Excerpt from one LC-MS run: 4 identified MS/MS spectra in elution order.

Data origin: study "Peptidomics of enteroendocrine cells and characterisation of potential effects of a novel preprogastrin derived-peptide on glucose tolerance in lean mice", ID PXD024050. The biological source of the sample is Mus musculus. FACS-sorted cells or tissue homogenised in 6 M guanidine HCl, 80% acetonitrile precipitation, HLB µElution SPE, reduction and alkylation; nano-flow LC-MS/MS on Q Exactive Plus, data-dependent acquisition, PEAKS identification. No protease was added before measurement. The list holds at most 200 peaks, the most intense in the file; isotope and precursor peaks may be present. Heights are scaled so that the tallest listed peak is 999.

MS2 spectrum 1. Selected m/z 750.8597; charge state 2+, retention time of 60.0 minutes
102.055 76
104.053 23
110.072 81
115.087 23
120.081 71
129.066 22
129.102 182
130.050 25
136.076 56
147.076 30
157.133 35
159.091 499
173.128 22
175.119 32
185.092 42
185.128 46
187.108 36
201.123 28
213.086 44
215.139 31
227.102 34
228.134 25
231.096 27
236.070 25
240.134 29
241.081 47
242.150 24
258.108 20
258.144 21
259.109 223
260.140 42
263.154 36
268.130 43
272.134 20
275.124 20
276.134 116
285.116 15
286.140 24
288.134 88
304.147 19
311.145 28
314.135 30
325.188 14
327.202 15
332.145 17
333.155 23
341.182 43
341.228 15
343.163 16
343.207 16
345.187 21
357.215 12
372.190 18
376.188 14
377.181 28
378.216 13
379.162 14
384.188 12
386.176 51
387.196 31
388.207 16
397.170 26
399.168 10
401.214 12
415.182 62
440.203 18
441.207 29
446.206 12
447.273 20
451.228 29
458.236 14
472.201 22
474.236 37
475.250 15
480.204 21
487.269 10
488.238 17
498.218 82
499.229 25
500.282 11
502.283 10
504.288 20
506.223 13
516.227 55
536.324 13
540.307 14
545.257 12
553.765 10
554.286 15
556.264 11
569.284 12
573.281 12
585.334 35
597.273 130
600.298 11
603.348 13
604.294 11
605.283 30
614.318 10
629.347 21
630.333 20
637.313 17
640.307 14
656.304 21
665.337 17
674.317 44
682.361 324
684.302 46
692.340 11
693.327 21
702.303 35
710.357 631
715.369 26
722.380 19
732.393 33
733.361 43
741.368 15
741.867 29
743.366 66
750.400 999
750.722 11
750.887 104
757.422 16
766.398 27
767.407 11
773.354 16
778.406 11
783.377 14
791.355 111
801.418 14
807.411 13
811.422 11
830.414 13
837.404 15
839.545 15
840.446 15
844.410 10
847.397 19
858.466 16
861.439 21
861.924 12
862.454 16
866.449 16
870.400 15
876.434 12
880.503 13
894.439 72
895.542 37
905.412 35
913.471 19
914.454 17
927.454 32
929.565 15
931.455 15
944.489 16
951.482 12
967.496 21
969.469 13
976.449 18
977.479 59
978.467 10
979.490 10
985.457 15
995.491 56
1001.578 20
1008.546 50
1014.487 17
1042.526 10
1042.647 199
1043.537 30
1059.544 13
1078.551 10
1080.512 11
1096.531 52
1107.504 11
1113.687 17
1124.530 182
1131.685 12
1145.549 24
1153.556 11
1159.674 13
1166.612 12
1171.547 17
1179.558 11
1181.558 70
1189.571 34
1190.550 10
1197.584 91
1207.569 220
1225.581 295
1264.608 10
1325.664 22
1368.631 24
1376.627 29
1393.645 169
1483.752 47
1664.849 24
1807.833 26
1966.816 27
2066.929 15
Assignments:
m/z 276.134: y2 +WA
m/z 377.181: y3 +T
m/z 506.223: y4 +E
m/z 791.355: y7 +PST
m/z 272.134: b2 +RD
m/z 386.176: b3 +N
m/z 597.273: b5 +PN
m/z 710.357: b6 +L
m/z 807.411: b7 +P
m/z 894.439: b8 +S
m/z 995.491: b9 +T
m/z 1124.530: b10 +E
m/z 1225.581: b11 +T
m/z 692.340: b6-H2O
m/z 693.327: b6-NH3
m/z 876.434: b8-H2O
m/z 977.479: b9-H2O
m/z 978.467: b9-NH3
m/z 1107.504: b10-NH3
m/z 553.765: b10-H2O²⁺
m/z 1207.569: b11-H2O
m/z 1393.645: b12-H2O
m/z 682.361: a6
m/z 866.449: a8
m/z 967.496: a9
m/z 1096.531: a10
m/z 1197.584: a11
m/z 185.092: PS internal
m/z 213.086: TE-H2O internal
m/z 228.134: NL internal
m/z 231.096: TE internal
m/z 260.140: TW-CO internal
m/z 268.130: PST-H2O internal
m/z 286.140: PST internal
m/z 288.134: TW internal
m/z 314.135: TET-H2O internal
m/z 325.188: PNL internal
m/z 332.145: TET internal
m/z 415.182: PSTE internal
m/z 516.227: PSTET internal
m/z 702.303: PSTETW internal
m/z 102.055: imm E
m/z 159.091: imm W
First choice: RDNPNLPSTETWA
Confidence: high
Alternatives: nothing close
Mods: none; Bonds covered: 9 of 12; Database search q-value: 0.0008; Protein: Sulfotransferase (Sult6b2, B7ZWN4); Location: 130-142; Taxon: Mus musculus

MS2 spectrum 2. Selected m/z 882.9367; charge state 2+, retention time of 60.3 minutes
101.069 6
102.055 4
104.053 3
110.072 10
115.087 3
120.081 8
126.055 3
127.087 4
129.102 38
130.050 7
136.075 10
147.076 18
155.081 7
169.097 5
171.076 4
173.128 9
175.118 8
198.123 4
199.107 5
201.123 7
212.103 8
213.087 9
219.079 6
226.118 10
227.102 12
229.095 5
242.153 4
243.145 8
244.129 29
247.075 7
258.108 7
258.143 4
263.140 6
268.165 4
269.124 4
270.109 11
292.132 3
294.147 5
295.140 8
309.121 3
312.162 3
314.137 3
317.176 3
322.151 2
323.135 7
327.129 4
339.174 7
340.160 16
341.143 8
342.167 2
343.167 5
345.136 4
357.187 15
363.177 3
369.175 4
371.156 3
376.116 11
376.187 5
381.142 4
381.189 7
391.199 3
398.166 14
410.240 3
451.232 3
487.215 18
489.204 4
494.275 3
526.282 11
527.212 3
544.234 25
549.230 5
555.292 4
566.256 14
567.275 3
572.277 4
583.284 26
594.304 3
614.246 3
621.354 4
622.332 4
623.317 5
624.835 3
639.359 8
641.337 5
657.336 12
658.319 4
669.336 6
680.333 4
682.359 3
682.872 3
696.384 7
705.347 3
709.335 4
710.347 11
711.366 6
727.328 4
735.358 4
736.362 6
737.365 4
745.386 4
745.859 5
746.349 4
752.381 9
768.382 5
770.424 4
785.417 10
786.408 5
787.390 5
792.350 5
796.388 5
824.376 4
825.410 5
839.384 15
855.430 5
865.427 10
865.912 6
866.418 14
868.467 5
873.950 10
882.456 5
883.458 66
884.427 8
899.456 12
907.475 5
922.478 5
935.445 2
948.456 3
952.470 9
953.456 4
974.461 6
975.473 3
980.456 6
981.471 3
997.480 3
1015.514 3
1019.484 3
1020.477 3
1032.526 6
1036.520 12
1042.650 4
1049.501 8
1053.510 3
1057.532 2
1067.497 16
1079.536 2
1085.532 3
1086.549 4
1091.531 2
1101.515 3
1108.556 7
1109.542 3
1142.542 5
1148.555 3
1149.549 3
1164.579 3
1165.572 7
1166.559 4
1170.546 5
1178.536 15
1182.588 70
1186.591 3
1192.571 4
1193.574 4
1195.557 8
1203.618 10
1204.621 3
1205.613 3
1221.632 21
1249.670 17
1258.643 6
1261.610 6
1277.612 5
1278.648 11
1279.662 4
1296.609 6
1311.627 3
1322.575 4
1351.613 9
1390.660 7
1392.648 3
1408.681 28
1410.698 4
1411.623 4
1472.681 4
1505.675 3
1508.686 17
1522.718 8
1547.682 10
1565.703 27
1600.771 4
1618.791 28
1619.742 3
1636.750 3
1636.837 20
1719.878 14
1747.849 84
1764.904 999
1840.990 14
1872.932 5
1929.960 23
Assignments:
m/z 147.076: y1 +Q
m/z 487.215: y4 +PNE
m/z 544.234: y5 +G
m/z 785.417: y7 +KL
m/z 899.456: y8 +N
m/z 1085.532: y9 +W
m/z 1182.588: y10 +P
m/z 1311.627: y11 +E
m/z 1408.681: y12 +P
m/z 1522.718: y13 +N
m/z 243.145: b2 +KN
m/z 357.187: b3 +N
m/z 583.284: b5 +PE
m/z 680.333: b6 +P
m/z 866.418: b7 +W
m/z 980.456: b8 +N
m/z 1108.556: b9 +K
m/z 1221.632: b10 +L
m/z 1278.648: b11 +G
m/z 745.386: b13²⁺ +PN
m/z 1618.791: b14 +E
m/z 130.050: y1-NH3
m/z 258.108: y2-H2O
m/z 527.212: y5-NH3
m/z 768.382: y7-NH3
m/z 1164.579: y10-H2O
m/z 1390.660: y12-H2O
m/z 1619.742: y14-NH3
m/z 226.118: b2-NH3
m/z 339.174: b3-H2O
m/z 340.160: b3-NH3
m/z 566.256: b5-NH3
m/z 1091.531: b9-NH3
m/z 1203.618: b10-H2O
m/z 1600.771: b14-H2O
m/z 101.069: imm Q
m/z 102.055: imm E
m/z 1204.621: b10-H2O iso1
m/z 1279.662: b11 iso1
First choice: KNNPEPWNKLGPNEQ
Confidence: fairly high
Alternatives: nothing close
Mods: none; Bonds covered: 12 of 14; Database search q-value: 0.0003; Protein: Cytochrome c oxidase subunit NDUFA4 (Ndufa4, Q62425); Location: 48-62; Taxon: Mus musculus

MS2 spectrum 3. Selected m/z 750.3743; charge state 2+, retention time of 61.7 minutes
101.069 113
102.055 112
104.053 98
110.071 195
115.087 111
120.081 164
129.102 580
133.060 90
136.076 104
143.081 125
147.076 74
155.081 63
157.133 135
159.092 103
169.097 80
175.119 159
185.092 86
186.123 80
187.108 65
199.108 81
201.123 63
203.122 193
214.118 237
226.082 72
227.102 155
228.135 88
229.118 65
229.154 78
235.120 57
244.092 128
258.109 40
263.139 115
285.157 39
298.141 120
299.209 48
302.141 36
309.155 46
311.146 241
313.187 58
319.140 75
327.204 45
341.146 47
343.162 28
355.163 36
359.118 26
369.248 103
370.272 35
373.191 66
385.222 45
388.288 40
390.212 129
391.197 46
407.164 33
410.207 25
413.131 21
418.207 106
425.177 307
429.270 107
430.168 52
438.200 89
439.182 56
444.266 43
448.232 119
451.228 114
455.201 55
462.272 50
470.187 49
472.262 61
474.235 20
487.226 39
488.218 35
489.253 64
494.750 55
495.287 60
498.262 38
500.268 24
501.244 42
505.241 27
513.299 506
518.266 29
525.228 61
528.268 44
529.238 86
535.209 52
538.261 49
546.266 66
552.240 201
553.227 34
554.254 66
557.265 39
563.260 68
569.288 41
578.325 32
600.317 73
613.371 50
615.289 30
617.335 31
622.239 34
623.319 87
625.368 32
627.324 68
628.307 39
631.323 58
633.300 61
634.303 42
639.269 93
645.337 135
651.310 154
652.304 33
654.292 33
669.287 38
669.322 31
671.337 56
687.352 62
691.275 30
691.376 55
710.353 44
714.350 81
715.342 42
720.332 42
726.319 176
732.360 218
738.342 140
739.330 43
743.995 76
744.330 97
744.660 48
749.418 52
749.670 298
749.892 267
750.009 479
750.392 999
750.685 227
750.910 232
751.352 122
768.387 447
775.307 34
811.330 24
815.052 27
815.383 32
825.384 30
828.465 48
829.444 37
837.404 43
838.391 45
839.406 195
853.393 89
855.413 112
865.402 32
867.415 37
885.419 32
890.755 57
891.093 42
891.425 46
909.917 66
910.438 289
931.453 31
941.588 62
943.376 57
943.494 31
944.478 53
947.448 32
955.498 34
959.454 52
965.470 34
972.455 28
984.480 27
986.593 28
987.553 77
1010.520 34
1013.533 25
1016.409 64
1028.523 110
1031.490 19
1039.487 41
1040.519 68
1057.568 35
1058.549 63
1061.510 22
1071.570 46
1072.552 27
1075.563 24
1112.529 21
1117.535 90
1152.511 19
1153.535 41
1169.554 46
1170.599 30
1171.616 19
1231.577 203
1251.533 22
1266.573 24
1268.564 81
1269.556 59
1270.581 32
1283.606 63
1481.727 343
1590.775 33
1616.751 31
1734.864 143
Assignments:
m/z 671.337: y6
m/z 768.387: y7 +P
m/z 855.413: y8 +S
m/z 319.140: b4
m/z 418.207: b5 +V
m/z 546.266: b6 +Q
m/z 645.337: b7 +V
m/z 732.360: b8 +S
m/z 1040.519: b11 +PPN
m/z 1169.554: b12 +E
m/z 1283.606: b13 +N
m/z 313.187: y3-H2O
m/z 557.265: y5-NH3
m/z 837.404: y8-H2O
m/z 838.391: y8-NH3
m/z 529.238: b6-NH3
m/z 627.324: b7-H2O
m/z 628.307: b7-NH3
m/z 714.350: b8-H2O
m/z 715.342: b8-NH3
m/z 1152.511: b12-NH3
m/z 1266.573: b13-NH3
m/z 390.212: a5
m/z 102.055: imm E
m/z 120.081: imm F
First choice: GFGGVQVSPPNENVV
Confidence: fairly high
Alternatives: nothing close
Mods: none; Bonds covered: 9 of 14; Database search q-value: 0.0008

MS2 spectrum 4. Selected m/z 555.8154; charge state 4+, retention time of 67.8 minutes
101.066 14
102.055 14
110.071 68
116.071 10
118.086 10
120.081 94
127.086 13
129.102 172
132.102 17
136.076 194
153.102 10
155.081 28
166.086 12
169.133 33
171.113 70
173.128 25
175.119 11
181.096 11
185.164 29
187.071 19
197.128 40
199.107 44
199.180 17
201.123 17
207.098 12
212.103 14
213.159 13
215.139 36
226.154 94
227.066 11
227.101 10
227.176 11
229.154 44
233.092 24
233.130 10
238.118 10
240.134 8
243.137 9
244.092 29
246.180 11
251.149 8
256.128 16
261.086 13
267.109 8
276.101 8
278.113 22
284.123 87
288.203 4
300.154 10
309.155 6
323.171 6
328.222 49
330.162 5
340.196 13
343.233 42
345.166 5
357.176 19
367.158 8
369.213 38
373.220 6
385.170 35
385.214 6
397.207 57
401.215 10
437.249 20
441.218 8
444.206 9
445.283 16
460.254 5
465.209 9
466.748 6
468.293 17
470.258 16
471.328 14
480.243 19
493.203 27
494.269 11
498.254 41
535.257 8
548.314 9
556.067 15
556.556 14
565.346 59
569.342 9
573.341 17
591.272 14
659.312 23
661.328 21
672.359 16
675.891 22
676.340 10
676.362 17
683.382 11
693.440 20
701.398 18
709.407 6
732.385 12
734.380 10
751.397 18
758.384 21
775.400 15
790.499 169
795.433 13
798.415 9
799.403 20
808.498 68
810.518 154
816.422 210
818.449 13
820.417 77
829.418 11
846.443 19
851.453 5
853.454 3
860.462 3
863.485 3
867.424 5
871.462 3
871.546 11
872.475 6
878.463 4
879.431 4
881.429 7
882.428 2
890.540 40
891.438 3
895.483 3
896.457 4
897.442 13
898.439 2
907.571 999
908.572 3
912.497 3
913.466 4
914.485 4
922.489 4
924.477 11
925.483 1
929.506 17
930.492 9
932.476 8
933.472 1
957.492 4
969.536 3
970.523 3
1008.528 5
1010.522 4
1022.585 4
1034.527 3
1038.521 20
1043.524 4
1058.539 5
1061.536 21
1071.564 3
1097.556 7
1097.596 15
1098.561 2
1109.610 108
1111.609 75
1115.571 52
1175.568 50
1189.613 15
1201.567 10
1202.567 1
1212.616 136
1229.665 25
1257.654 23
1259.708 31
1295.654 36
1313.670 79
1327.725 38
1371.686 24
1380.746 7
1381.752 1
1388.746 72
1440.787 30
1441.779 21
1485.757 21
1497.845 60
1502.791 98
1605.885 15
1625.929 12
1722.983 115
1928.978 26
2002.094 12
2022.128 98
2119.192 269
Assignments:
m/z 118.086: y1 +V
m/z 246.180: y2 +K
m/z 343.233: y3 +P
m/z 471.328: y4 +K
m/z 810.518: y7 +PNK
m/z 907.571: y8 +P
m/z 675.891: y12²⁺
m/z 1497.845: y13 +F
m/z 1625.929: y14 +K
m/z 1722.983: y15 +P
m/z 2022.128: y18 +GEI
m/z 2119.192: y19 +P
m/z 199.107: b2 +TP
m/z 256.128: b3 +G
m/z 385.170: b4 +E
m/z 498.254: b5 +I
m/z 1313.670: b12
m/z 229.154: y2-NH3
m/z 890.540: y8-NH3
m/z 181.096: b2-H2O
m/z 238.118: b3-H2O
m/z 367.158: b4-H2O
m/z 480.243: b5-H2O
m/z 1295.654: b12-H2O
m/z 171.113: a2
m/z 357.176: a4
m/z 470.258: a5
m/z 127.086: PG-CO internal
m/z 155.081: PG internal
m/z 173.128: SL-CO internal
m/z 187.071: GE internal
m/z 201.123: SL internal
m/z 212.103: PN internal
m/z 226.154: PK internal
m/z 244.092: QD internal
m/z 284.123: PGE internal
m/z 300.154: GEI internal
m/z 309.155: PPN internal
m/z 340.196: PNK internal
m/z 373.220: PKF internal
m/z 397.207: PGEI internal
m/z 437.249: PPNK internal
m/z 444.206: SLQD internal
m/z 460.254: PKFS internal
m/z 468.293: PNKK internal
m/z 565.346: PPNKK internal
m/z 573.341: PKFSL internal
m/z 693.440: PNKKPK internal
m/z 701.398: PKFSLQ internal
m/z 102.055: imm E
m/z 120.081: imm F
m/z 908.572: y8 iso1
First choice: TPGEIPKFSLQDPPNKKPKV
Confidence: high
Alternatives: nothing close
Mods: none; Bonds covered: 14 of 19; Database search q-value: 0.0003; Protein: UDP-glucose 6-dehydrogenase (Ugdh, O70475); Location: 474-493; Taxon: Mus musculus